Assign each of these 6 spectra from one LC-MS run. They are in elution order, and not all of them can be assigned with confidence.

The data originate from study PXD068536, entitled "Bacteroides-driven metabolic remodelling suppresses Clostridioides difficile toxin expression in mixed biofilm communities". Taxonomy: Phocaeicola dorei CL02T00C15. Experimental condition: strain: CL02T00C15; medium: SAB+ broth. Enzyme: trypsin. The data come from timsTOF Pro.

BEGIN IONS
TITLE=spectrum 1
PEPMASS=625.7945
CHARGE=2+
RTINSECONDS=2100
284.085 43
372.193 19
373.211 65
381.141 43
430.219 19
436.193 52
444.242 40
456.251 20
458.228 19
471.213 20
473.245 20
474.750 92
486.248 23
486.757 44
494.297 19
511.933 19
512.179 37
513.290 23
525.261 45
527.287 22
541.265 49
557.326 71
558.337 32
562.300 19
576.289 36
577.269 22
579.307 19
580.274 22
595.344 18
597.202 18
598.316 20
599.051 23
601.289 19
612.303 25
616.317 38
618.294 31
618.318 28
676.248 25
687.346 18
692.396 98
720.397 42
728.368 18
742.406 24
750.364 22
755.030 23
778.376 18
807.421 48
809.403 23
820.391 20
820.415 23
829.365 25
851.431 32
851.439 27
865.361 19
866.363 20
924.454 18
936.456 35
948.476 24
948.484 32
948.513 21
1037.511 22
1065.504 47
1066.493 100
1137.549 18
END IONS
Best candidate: EGDPMYLAPEK picked at isotope +1 99%
Elemental formula: C55H84N12O19S | Backbone bonds with an ion: 6 of 10 | Residues whose order the peaks leave open: E1-D3, P9-K11
Explained peaks: 284.085 b3-H2O | 373.211 y3 | 381.141 b4-H2O | 444.242 y4 | 474.750 y8(2+) | 512.179 b5-H2O | 557.326 y5 | 720.397 y6 | 851.431 y7 | 948.484 y8

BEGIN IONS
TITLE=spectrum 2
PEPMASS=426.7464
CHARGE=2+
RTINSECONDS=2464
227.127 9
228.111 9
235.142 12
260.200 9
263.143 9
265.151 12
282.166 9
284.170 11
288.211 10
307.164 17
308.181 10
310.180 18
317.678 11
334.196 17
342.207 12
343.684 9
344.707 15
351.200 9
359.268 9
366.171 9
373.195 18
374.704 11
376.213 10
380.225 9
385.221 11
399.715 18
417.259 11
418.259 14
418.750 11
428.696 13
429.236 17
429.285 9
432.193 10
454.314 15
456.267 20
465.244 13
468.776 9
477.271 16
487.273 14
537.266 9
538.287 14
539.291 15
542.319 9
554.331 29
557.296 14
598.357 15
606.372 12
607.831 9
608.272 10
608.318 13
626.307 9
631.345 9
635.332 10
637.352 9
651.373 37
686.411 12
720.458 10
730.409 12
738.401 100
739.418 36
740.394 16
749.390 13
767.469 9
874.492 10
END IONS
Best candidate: LSLDLYK picked at isotope +1 98%
Elemental formula: C40H66N8O12 | Backbone bonds with an ion: 5 of 6 | Residues whose order the peaks leave open: Y6-K7
Explained peaks: 310.180 y2 | 317.678 y5-NH3(2+) | 429.236 b4 | 538.287 y4 | 539.291 y4+i | 542.319 b5 | 651.373 y5 | 738.401 y6

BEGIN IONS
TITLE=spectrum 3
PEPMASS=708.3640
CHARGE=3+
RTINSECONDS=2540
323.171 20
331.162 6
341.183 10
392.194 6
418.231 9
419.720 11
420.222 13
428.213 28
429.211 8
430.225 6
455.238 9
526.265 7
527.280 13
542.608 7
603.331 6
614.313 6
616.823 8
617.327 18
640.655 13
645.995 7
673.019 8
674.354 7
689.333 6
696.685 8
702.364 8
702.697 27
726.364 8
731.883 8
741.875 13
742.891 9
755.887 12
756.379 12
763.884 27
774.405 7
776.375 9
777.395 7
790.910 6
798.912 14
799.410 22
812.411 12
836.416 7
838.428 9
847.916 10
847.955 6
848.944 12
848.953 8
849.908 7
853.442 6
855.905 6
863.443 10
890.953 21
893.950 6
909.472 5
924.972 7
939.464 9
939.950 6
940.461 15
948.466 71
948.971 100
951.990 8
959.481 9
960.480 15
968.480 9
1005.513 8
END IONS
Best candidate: LIDGQLVQHGN(deam)GIMLDGDVK 50%
Explained peaks: 418.231 y4 | 527.280 b5 | 617.327 b12(2+) | 702.364 parent-H2O(3+) | 702.697 parent-NH3(3+) | 777.395 y7 | 798.912 y15(2+) | 799.410 y15(2+)+i | 853.442 b16(2+) | 939.464 b18(2+) | 939.950 y18-H2O(2+) | 940.461 y18-NH3(2+) | 948.971 y18(2+) | 1005.513 y19(2+)

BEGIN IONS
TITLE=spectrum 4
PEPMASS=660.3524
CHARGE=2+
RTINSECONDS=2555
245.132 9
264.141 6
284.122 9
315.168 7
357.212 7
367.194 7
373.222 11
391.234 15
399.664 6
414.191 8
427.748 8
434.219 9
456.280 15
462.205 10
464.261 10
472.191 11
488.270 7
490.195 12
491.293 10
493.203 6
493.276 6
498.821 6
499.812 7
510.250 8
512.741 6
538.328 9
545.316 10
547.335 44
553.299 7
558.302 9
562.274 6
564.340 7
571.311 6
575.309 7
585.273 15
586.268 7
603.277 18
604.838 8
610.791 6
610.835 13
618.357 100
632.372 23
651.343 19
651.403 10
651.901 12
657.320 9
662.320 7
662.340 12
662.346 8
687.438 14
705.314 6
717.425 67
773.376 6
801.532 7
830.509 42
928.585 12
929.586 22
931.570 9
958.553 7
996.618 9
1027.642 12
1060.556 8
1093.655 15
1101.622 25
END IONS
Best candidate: SMN(deam)GVLVSVSAVR 85%
Elemental formula: C55H98N16O19S | Backbone bonds with an ion: 5 of 12 | Source protein: Ribosome-binding factor A (rbfA, A0A1Y4PS18) | Residues whose order the peaks leave open: S1-M2, N3-G4, S8-R13
Explained peaks: 357.212 VSAV internal | 462.205 a5 | 472.191 b5-H2O | 490.195 b5 | 585.273 b6-H2O | 603.277 b6 | 618.357 y6 | 651.343 parent-H2O(2+) | 717.425 y7 | 830.509 y8 | 929.586 y9 | 1101.622 y11

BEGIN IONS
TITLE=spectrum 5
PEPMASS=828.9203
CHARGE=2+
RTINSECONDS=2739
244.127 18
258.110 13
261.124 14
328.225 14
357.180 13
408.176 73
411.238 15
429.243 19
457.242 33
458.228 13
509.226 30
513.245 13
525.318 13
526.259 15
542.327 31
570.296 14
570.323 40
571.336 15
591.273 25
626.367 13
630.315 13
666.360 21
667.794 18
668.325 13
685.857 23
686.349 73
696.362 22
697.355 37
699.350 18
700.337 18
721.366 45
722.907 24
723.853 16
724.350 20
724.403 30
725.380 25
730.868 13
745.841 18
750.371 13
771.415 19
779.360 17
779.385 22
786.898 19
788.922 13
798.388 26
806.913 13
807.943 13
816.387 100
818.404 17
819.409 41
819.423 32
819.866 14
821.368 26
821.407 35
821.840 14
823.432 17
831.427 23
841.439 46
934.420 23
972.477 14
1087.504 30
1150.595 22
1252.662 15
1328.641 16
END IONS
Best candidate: GSALGALN(deam)GVPQWEEK 85%
Elemental formula: C73H113N19O25 | Backbone bonds with an ion: 7 of 15 | Source protein: Elongation factor Tu (tuf, A0A076J1Z5) | Residues whose order the peaks leave open: G1-A3, G5-A6, G9-V10, P11-Q12, W13-K16
Explained peaks: 429.243 a6 | 457.242 b6 | 542.327 a7 | 570.323 b7 | 591.273 y4 | 668.325 b8-NH3 | 721.366 y13(2+) | 816.387 y6 | 823.432 b10-H2O | 841.439 b10 | 972.477 y8 | 1087.504 y9 | 1328.641 y12

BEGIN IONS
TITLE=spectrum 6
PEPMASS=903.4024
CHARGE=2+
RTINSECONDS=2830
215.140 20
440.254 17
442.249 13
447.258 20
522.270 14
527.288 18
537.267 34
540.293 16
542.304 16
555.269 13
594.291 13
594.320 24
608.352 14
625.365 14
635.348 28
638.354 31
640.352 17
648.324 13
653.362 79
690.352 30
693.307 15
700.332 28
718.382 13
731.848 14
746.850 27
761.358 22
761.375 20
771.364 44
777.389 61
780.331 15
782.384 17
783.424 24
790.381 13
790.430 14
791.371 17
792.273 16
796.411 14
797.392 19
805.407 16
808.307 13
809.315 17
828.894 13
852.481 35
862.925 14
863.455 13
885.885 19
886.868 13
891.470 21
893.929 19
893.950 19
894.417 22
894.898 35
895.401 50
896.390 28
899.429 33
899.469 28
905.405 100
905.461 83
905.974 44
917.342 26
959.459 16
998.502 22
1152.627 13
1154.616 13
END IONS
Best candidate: NDYN(deam)SNVVQAYFDQK 25% or N(deam)DYNSNVVQAYFDQK 20% or NDYNSN(deam)VVQAYFDQK 5%
Explained peaks for the first candidate: 537.267 y4 | 700.332 y5 | 771.364 y6 | 808.307 b7 | 894.898 parent-NH3(2+) | 895.401 parent-NH3(2+)+i | 899.429 y7 | 998.502 y8